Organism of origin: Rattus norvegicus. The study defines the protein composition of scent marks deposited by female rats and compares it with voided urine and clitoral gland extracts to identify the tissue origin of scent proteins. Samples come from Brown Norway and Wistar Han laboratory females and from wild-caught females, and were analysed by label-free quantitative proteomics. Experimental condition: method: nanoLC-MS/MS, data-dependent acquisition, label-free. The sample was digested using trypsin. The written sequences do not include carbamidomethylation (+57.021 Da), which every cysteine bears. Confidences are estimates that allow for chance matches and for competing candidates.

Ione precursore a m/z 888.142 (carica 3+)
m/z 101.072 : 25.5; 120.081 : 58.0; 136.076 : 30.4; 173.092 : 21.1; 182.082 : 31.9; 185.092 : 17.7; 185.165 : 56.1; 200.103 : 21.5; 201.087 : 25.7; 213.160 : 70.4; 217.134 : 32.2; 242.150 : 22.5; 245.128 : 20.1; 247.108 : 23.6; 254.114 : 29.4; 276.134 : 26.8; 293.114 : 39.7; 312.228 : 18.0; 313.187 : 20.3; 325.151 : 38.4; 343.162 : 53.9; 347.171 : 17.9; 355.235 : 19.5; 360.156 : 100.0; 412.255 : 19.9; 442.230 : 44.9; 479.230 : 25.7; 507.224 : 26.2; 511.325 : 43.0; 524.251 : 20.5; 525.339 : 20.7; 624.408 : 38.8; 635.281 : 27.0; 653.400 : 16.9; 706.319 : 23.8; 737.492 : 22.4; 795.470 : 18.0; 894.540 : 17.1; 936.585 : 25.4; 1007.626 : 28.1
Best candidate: IVVAGALLQAAVVPSSAVPFDFQAEY
Certainty: fairly high, 90%
PTMs: none; Explained intensity: 70%; Protein: Deoxyribonuclease-1 (Dnase1, P21704); Residues: 236-261; Species: Rattus norvegicus; Termini: one end was not made by the enzyme; Order not shown by the fragments: I1-V2, A4-A6, Q9-A10, V12-E25
Assigned peaks:
360.156,int PFD
213.160,b2
120.081,immonium F
185.165,a2
343.162,int PSSA
442.230,int PSSAV
511.325,b6
293.114,y2-18
624.408,b7
182.082,y1
136.076,immonium Y
1007.626,b11
635.281,int PFDFQ
507.224,int PFDF
101.072,immonium Q
936.585,b10
706.319,int PFDFQA
242.150,int GAL
737.492,b8
200.103,int AGA
313.187,int LQA
355.235,int LLQ
312.228,b3
347.171,int FQA